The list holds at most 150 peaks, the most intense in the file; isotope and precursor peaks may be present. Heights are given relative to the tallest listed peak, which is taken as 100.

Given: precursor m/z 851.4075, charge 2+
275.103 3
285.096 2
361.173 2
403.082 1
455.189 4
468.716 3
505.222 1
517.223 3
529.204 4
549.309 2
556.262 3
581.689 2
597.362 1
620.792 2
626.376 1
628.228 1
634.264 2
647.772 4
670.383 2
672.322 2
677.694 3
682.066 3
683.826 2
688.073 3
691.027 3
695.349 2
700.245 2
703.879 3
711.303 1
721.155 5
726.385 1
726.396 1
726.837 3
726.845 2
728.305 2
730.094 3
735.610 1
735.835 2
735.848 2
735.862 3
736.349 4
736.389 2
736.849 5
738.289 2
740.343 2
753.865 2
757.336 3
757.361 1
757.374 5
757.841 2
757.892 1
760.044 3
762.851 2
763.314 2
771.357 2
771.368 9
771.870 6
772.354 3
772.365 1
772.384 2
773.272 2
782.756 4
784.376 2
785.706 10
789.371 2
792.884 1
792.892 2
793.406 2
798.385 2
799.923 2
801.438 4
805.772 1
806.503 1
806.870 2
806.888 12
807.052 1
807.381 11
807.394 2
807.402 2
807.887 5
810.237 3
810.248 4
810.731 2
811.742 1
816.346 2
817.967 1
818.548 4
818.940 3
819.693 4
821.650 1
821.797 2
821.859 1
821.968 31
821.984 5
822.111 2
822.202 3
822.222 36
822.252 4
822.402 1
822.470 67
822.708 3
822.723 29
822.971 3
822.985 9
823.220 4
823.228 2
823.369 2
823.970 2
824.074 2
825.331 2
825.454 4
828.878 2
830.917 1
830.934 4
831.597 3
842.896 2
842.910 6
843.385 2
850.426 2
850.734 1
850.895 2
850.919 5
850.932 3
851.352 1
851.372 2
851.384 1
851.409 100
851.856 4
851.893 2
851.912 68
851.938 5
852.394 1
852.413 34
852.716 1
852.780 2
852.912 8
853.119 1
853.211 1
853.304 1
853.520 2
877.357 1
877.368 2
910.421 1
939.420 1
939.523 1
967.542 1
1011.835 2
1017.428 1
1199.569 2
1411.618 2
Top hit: HKAFLEVNEEGSEAAA
Posterior probability: 90%
Other candidates: none
Modified residues: none
Calculated monoisotopic mass: 1700.8006 Da
Error: -0.1 ppm
Residues whose order the peaks leave open: H1-L5, G11-S12
Matched peaks:
361.173: y4
505.222: y6
597.362: b5
634.264: y7
726.396: b6
726.845: b13-H2O++
735.848: b13++
762.851: b14-NH3++
763.314: y8
771.368: b14++
771.870: b14++ 13C
772.365: b14++ 13C2
798.385: b15-NH3++
806.888: b15++
807.394: b15++ 13C
825.454: b7
842.896: p-NH3++
851.409: p++
851.912: p++ 13C
852.413: p++ 13C2
852.912: p++ 13C3
877.368: y9
939.523: b8

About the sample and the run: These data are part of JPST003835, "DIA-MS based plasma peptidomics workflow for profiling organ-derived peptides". Taxon: Mus musculus. Sample conditions: material: liver; extract: endogenous peptide extract. Undigested sample; no protease applied. Mass spectrometer used: timsTOF HT.